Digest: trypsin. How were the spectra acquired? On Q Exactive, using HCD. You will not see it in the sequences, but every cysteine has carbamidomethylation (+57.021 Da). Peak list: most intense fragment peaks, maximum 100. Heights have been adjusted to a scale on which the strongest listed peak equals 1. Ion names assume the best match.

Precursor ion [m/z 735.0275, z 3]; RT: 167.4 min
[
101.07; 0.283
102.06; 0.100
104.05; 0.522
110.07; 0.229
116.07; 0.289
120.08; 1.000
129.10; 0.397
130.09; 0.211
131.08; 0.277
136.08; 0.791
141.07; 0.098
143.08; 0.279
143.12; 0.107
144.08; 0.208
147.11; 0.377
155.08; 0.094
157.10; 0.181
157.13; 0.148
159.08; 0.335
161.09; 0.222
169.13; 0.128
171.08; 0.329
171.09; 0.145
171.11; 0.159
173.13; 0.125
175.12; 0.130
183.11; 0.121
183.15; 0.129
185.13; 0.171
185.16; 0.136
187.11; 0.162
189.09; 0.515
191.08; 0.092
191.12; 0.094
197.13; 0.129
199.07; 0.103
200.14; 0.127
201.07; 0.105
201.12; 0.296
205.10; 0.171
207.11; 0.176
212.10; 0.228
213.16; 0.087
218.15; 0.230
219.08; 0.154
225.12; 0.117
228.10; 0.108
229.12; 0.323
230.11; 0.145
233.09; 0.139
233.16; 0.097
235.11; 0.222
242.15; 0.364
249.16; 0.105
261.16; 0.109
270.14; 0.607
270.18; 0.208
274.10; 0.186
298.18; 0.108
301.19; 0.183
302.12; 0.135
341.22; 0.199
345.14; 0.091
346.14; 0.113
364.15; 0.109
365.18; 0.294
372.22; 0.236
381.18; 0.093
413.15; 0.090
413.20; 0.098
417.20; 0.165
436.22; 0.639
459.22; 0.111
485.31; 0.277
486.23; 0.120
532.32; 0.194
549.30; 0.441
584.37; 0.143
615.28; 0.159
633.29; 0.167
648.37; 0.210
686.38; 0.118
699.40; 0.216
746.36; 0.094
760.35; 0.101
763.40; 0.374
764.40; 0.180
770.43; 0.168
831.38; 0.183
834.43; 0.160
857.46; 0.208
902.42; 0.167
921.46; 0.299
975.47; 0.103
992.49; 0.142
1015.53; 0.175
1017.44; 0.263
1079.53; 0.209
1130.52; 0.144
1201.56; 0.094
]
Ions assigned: 120.08: Imm-F, 436.22: y4, 270.14: b3-H2O, 104.05: Imm-M, 189.09: b2, 549.30: y5, 129.10: y1-H2O, 147.11: y1, 763.40: y7, 171.08: b2-H2O, 921.46: y9, 201.12: y2-NH3, 365.18: y3, 101.07: Imm-Q, 485.31: y5-CH4SO, 372.22: y4-CH4SO, 218.15: y2, 212.10: internal-ASA-H2O, 161.09: a2, 699.40: y7-CH4SO, 130.09: y1-NH3, 648.37: y6, 1079.53: y11, 274.10: internal-SAD, 301.19: y3-CH4SO, 1015.53: y11-CH4SO, 417.20: b4, 834.43: y8, 230.11: internal-ASA, 584.37: y6-CH4SO, 992.49: y10, 200.14: y2-H2O, 975.47: y10-NH3, 102.06: Imm-E, 746.36: y7-NH3, 345.14: internal-ASAD
Putative peptide: STVEAFLQTM(ox)SASADVLAM(ox)AK (secure)
Mods: oxidation on M10 and oxidation on M19 | Molecular formula: C93H155N23O34S2 | Mass error: +2.7 ppm | Matched intensity: 49% | Bond coverage: 13 of 20 | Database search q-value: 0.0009